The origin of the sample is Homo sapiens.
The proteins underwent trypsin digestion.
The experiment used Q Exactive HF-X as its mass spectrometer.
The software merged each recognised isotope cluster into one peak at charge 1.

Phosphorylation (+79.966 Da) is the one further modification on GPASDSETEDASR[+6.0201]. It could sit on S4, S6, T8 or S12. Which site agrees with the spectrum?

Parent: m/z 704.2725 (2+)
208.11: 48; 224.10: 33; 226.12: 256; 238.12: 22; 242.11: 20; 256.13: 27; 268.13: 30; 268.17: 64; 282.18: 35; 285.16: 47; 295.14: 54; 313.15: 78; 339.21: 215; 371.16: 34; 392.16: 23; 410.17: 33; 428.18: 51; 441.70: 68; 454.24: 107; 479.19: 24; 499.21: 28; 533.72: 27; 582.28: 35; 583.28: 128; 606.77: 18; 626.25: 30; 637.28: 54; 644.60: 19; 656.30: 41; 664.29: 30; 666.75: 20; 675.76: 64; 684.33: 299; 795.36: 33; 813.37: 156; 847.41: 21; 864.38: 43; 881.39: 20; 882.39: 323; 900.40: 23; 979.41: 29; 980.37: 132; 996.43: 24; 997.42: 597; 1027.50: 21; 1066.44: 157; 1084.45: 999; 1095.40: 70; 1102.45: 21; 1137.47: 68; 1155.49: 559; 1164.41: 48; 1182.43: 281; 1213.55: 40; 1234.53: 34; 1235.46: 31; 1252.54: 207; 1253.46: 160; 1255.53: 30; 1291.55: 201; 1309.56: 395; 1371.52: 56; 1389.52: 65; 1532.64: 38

The site is S6, and the peptide is written GPASDS[+79.9663]ETEDASR[+6.0201]. When tested against b4 at 313.15, y8 at 980.37 and y9 at 1095.40, the placement at S6 holds and the placement at S4 does not. y6 at 684.33 and y7 at 813.37 can be explained by S6 but not by T8. A fit to y3 at 339.21, y6 at 684.33 and y7 at 813.37 is obtained with S6 and not with S12.

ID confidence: 0.99
Marked peaks: 1084.45 y10-H3PO4; 997.42 y9-H3PO4; 1155.49 y11-H3PO4; 882.39 y8-H3PO4; 684.33 y6; 1182.43 y10; 226.12 b3; 339.21 y3; 1252.54 y12-H3PO4; 1253.46 y11; 813.37 y7; 980.37 y8; 583.28 y5; 454.24 y4; 313.15 b4; 1095.40 y9; 441.70 y8-H3PO4^2+; 268.17 y2; 675.76 y12^2+; 295.14 b4-H2O; 428.18 b5; 1164.41 y10-H2O; 208.11 b3-H2O; 285.16 a4; 371.16 int. PASD; 410.17 b5-H2O; 795.36 y7-H2O; 1235.46 y11-H2O; 499.21 y9-H3PO4^2+; 256.13 int. PAS; 238.12 int. PAS-H2O; 666.75 y12-H2O^2+